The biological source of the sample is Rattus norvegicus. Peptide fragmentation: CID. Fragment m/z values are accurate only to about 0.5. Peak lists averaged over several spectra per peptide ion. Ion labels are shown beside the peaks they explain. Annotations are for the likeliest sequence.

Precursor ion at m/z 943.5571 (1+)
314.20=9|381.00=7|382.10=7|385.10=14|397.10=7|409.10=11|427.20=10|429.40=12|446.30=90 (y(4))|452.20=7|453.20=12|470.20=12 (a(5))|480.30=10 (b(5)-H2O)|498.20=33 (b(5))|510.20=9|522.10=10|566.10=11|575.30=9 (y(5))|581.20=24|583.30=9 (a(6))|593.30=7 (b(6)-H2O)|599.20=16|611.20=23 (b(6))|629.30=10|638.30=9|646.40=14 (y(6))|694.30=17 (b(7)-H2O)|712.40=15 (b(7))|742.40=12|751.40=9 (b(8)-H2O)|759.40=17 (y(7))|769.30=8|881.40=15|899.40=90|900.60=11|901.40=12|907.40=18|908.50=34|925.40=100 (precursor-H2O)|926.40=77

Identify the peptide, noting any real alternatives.
AILAELTGR, 0.99

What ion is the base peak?
That's precursor-H2O at m/z 925.40, in other words the whole peptide after loss of water.

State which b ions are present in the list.
b5, b6 and b7.